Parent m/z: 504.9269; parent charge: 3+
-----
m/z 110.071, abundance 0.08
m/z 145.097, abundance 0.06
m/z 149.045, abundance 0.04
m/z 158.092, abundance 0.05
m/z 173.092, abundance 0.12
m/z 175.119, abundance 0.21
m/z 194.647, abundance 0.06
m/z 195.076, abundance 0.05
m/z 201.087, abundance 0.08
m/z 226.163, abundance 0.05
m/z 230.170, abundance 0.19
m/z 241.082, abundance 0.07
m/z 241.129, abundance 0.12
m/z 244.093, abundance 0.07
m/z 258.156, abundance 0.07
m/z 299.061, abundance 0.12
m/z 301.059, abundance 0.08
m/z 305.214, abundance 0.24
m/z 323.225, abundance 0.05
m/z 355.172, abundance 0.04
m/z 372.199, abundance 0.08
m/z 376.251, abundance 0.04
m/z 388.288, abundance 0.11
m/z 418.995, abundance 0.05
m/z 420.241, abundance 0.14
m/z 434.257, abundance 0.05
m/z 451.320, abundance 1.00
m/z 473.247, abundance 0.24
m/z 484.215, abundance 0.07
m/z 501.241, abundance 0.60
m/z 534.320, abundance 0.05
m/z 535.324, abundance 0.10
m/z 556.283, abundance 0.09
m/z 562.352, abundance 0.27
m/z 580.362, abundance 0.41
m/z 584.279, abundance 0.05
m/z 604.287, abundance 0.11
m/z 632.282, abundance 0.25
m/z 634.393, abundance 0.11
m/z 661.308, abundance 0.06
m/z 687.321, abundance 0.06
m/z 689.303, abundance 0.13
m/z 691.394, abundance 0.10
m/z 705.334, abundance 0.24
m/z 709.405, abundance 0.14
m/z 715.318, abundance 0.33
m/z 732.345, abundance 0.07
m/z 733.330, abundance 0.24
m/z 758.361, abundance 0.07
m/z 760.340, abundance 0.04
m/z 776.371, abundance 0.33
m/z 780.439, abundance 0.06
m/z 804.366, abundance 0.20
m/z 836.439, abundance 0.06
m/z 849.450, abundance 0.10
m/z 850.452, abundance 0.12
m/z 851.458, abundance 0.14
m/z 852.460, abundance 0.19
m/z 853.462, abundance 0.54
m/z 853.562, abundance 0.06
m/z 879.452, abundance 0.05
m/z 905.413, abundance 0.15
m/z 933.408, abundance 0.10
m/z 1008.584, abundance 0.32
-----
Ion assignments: 451.320 -> y1, 226.163 -> y1++, 580.362 -> y2, 709.405 -> y3, 780.439 -> y4, 258.156 -> b2, 372.199 -> b3, 501.241 -> b4, 632.282 -> b5, 733.330 -> b6, 804.366 -> b7, 933.408 -> b8, 562.352 -> y2-H2O, 691.394 -> y3-H2O, 241.129 -> b2-NH3, 355.172 -> b3-NH3, 484.215 -> b4-NH3, 715.318 -> b6-H2O, 473.247 -> a4, 604.287 -> a5, 705.334 -> a6, 776.371 -> a7, 905.413 -> a8, 145.097 -> int TA-CO, 173.092 -> int TA, 201.087 -> int AE, 244.093 -> int NE, 305.214 -> whole tag
Possible sequences:
- TRNEMTAEEK(tmtpro) | 99%
Modified residues: a TMTpro tag on K10; Mass error: +0.9 ppm; Bonds covered: 8 of 9; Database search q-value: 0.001; Order not fixed by the main ion series: T1-R2

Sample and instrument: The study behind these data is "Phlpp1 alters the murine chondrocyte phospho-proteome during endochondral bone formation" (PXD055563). Species: Mus musculus. Experimental condition: material: chondrocytes; extract: total protein (unenriched); fraction: 05. Cleavage enzyme: trypsin. Measurements were performed with Orbitrap Fusion Lumos as the instrument.